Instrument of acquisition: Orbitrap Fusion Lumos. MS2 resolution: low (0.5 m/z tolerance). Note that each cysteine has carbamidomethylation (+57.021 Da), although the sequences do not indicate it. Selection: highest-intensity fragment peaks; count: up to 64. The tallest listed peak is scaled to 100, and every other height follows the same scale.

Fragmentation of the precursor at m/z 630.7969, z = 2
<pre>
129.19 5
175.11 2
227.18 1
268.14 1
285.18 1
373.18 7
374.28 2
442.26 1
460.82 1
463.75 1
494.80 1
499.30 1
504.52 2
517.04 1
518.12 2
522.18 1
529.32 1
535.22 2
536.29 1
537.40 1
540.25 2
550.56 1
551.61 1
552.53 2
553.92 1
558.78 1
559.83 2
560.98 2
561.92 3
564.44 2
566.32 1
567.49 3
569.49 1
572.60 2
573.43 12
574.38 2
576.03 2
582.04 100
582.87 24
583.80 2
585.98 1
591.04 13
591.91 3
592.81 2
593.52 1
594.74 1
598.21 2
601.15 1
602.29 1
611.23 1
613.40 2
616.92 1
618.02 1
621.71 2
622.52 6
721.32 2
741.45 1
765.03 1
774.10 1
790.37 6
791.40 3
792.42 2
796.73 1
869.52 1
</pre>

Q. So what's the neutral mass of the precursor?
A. 1259.579 Da, where the mass equals 2 times (m/z − 1.00728).

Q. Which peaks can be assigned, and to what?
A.
y3+ 373.18
b4+ 535.22
b7-H3PO4+ 790.37
a1+ 129.19
precursor-H3PO4++ 582.04
precursor-H2O++ 621.71
y3+ 13C 374.28
b7-H3PO4+ 13C 791.40

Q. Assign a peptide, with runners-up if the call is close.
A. RQLHGES[Phospho]PTR
Chance of being right: 95%

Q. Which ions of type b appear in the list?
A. b4.

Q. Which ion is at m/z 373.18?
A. The ion observed at m/z 373.18 is y3+. It represents the last 3 residues (PTR), charge 1+.